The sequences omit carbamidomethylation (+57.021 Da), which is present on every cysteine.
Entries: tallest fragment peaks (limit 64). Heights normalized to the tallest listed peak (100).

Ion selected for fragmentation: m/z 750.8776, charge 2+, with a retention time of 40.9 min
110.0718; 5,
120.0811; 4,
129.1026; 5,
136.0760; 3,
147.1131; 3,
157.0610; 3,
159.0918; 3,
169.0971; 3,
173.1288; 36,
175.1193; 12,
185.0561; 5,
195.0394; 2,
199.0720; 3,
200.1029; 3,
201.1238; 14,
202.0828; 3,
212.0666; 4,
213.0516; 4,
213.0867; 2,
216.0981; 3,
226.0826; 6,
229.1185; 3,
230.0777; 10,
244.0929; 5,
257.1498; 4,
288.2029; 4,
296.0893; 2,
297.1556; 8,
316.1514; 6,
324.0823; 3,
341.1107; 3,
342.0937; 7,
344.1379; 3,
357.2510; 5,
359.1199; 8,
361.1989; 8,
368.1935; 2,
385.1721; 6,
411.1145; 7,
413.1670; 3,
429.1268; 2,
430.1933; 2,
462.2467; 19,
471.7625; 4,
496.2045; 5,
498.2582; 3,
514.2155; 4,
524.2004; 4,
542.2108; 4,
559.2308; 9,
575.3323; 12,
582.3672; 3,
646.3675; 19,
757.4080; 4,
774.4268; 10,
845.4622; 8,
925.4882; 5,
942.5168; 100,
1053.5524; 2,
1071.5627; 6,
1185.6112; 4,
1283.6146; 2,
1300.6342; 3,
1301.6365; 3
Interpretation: SLDNEPAQALTWR - 99%
PTMs: none
Chemical formula: C65H101N19O22
Calculated mass: 1499.7369 Da
Error: +2.5 ppm
Bonds covered: 11 of 12
From protein: Zinc finger and SCAN domain-containing protein 20 (ZSCAN20, P17040)
Protein positions: 291-303
Species: Homo sapiens
Peak assignments: 175.1193: y(1), 361.1989: y(2), 462.2467: y(3), 575.3323: y(4), 646.3675: y(5), 774.4268: y(6), 845.4622: y(7), 942.5168: y(8), 471.7625: y(8)^2+, 1071.5627: y(9), 1185.6112: y(10), 1300.6342: y(11), 201.1238: b(2), 316.1514: b(3), 430.1933: b(4), 559.2308: b(5), 757.4080: y(6)-17, 925.4882: y(8)-17, 1053.5524: y(9)-18, 1283.6146: y(11)-17, 413.1670: b(4)-17, 542.2108: b(5)-17, 173.1288: a(2), 169.0971: int. PA, 200.1029: int. AQ, 202.0828: int. DN-28, 216.0981: int. NE-28, 226.0826: int. NE-18, 229.1185: int. LD, 230.0777: int. DN, 244.0929: int. NE, 297.1556: int. PAQ, 341.1107: int. DNE-18, 359.1199: int. DNE, 368.1935: int. PAQA, 159.0918: imm(W), 1301.6365: y(11) isotope

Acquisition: Sample origin: Homo sapiens. Dissociation method: HCD.